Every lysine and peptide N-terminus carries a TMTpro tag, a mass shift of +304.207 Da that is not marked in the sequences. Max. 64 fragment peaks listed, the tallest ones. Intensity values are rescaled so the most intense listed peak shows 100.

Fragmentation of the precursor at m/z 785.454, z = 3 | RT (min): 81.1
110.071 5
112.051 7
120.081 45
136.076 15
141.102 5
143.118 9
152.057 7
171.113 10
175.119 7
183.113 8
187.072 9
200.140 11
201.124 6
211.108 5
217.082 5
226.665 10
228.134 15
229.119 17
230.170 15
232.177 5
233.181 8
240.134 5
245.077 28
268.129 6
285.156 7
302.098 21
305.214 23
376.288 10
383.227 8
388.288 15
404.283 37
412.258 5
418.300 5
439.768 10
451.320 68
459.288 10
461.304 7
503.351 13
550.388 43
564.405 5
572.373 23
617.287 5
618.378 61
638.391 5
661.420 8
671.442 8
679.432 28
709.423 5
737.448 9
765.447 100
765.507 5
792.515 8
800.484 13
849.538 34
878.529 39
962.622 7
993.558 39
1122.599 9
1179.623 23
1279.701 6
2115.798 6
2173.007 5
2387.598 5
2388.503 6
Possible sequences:
#1 VVDFIDEGVNIGLEVK: confident, 99%
Modified residues: only the fixed ones
Bonds covered: 14 of 15
Source protein: Serine hydroxymethyltransferase, mitochondrial (SHMT2, P34897)
Protein positions: 444-459
Protein's organism: Homo sapiens
Precursor neutral mass: 2353.340 Da
Stretches of unproven order: V9-N10
Explained peaks:
110.071 5 unknown
112.051 7 unknown
120.081 45 F immonium
136.076 15 unknown
141.102 5 unknown
143.118 9 internal IG-28
152.057 7 unknown
171.113 10 internal IG
175.119 7 unknown
183.113 8 unknown
187.072 9 internal EG
200.140 11 internal NI-28
201.124 6 internal ID-28
211.108 5 unknown
217.082 5 internal DE-28
226.665 10 unknown
228.134 15 internal NI
229.119 17 internal ID
230.170 15 unknown
232.177 5 unknown
233.181 8 unknown
240.134 5 unknown
245.077 28 internal DE
268.129 6 unknown
285.156 7 internal NIG
302.098 21 internal DEG
305.214 23 cleaved tag
376.288 10 a1
383.227 8 unknown
388.288 15 unknown
404.283 37 b1
412.258 5 unknown
418.300 5 unknown
439.768 10 unknown
451.320 68 y1
459.288 10 unknown
461.304 7 unknown
503.351 13 b2
550.388 43 y2
564.405 5 unknown
572.373 23 unknown
617.287 5 unknown
618.378 61 b3
638.391 5 unknown
661.420 8 y3-18
671.442 8 unknown
679.432 28 y3
709.423 5 unknown
737.448 9 a4
765.447 100 b4
765.507 5 unknown
792.515 8 y4
800.484 13 unknown
849.538 34 y5
878.529 39 b5
962.622 7 y6
993.558 39 b6
1122.599 9 b7
1179.623 23 b8
1279.701 6 unknown
2115.798 6 unknown
2173.007 5 unknown
2387.598 5 unknown
2388.503 6 unknown

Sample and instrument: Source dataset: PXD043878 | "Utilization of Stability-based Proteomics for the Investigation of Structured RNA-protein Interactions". The analysed material came from Homo sapiens. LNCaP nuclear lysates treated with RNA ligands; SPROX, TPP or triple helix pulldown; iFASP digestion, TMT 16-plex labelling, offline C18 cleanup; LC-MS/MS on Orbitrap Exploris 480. Sample details: strain: LNCaP; material: nuclear lysate. Peptides were generated by digestion with trypsin. The instrument in this experiment was Orbitrap Exploris 480; ions were fragmented by HCD.